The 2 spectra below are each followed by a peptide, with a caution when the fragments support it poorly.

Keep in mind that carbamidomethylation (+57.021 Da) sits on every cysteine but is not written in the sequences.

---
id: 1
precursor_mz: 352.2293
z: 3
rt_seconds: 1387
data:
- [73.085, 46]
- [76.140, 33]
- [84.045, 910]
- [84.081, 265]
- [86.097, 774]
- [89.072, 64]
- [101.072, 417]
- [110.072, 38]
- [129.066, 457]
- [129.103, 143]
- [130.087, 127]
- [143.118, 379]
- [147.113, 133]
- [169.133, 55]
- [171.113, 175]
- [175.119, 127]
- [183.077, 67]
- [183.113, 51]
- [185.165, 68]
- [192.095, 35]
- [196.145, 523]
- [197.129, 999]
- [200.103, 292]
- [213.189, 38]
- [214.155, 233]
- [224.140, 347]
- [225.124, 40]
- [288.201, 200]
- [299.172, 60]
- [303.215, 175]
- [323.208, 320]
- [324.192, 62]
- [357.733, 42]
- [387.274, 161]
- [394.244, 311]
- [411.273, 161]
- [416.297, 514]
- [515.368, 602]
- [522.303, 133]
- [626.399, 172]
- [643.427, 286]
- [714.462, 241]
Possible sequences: {"QIVAQVIRK": "50%", "QIVAQVLRK": "50%"}
Mass alone cannot separate the I and L versions.
Marked peaks (first sequence):
* 84.045 = imm. Q-NH3
* 84.081 = imm. K-NH3
* 86.097 = imm. L/I
* 101.072 = a1
* 129.103 = y1-H2O
* 130.087 = y1-NH3
* 143.118 = VA-CO internal
* 147.113 = y1
* 171.113 = VA internal
* 200.103 = AQ internal
* 214.155 = a2
* 224.140 = b2-H2O
* 225.124 = b2-NH3
* 299.172 = VAQ internal
* 303.215 = y2
* 323.208 = b3-H2O
* 324.192 = b3-NH3
* 357.733 = y6^2+
* 394.244 = b4-H2O
* 416.297 = y3
* 515.368 = y4
* 522.303 = b5-H2O
* 626.399 = y5-NH3
* 643.427 = y5
* 714.462 = y6

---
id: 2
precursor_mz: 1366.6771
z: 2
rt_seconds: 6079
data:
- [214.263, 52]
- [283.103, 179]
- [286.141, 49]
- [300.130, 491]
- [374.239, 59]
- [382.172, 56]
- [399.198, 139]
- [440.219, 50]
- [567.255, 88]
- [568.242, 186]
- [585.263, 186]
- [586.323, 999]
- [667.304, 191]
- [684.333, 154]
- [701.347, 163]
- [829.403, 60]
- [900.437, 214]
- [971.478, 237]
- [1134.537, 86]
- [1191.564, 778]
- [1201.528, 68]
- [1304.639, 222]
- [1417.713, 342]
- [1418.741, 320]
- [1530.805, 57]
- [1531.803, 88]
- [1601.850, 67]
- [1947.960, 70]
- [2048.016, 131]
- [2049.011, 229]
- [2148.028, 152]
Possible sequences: {"NGQVDAVTTDEAILIGYAAQDPDNLK picked at isotope +1": "90%"}
Marked peaks:
* 283.103 = b3-NH3
* 286.141 = VDA internal
* 300.130 = b3
* 374.239 = y3
* 382.172 = b4-NH3
* 399.198 = b4
* 567.255 = b6-H2O
* 568.242 = b6-NH3
* 585.263 = b6
* 586.323 = y5
* 667.304 = b7-NH3
* 684.333 = b7
* 701.347 = y6
* 829.403 = y7
* 900.437 = y8
* 971.478 = y9
* 1134.537 = y10
* 1191.564 = y11
* 1201.528 = b12
* 1304.639 = y12
* 1417.713 = y13
* 1530.805 = y14
* 1531.803 = y14 isotope
* 1601.850 = y15
* 2048.016 = y19
* 2049.011 = y19 isotope

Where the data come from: Taxon: Microbacterium sp. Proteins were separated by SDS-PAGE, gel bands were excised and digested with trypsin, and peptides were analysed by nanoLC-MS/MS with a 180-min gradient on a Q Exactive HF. Digestion: trypsin. Acquired on Q Exactive HF.